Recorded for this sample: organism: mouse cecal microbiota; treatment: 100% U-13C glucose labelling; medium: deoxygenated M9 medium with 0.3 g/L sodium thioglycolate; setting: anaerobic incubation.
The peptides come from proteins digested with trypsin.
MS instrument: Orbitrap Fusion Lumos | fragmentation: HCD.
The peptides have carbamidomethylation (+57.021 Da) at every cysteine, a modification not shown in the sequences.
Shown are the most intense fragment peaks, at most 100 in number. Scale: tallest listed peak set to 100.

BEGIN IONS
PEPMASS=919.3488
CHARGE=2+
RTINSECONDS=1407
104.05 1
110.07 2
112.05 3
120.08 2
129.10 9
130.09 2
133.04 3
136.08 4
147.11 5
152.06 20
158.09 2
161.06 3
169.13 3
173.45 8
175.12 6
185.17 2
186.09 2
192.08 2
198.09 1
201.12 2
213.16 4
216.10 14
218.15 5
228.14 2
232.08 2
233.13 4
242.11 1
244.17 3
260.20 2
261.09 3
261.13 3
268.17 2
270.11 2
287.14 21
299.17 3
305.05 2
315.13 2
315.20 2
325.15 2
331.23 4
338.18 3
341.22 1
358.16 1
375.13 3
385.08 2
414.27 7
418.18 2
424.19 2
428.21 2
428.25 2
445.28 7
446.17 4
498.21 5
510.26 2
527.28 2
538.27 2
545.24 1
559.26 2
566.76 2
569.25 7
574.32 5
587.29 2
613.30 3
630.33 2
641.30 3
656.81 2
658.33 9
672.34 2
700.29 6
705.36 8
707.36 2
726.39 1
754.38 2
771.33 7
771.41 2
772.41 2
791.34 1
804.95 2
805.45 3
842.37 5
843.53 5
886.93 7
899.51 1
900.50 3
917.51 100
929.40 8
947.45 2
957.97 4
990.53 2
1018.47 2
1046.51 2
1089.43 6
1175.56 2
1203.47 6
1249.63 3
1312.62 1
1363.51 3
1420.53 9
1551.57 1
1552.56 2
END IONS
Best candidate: TNAMGCNCSAAMACYR
Est. probability: 99%
Alternatives: none found
Molecular formula: C69H112N24O25S5
Calculated monoisotopic mass: 1836.6834 Da
Bonds covered: 14 of 15
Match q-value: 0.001
Specificity: one end was not made by the enzyme
Order taken from the database: T1-N2
Marked peaks: immonium M (104.05) | immonium C(cam) (133.04) | immonium Y (136.08) | y(1)-NH3+ (158.09) | y(1)+ (175.12) | b(2)-H2O+ (198.09) | b(2)+ (216.10) | b(3)-NH3+ (270.11) | b(3)+ (287.14) | y(2)+ (338.18) | b(4)+ (418.18) | y(3)+ (498.21) | y(4)+ (569.25) | y(5)+ (700.29) | y(6)+ (771.33) | y(7)+ (842.37) | y(8)+ (929.40) | y(9)+ (1089.43) | y(10)+ (1203.47) | y(11)+ (1363.51) | y(12)+ (1420.53) | y(13)+ (1551.57) | y(13)+ isotope (1552.56)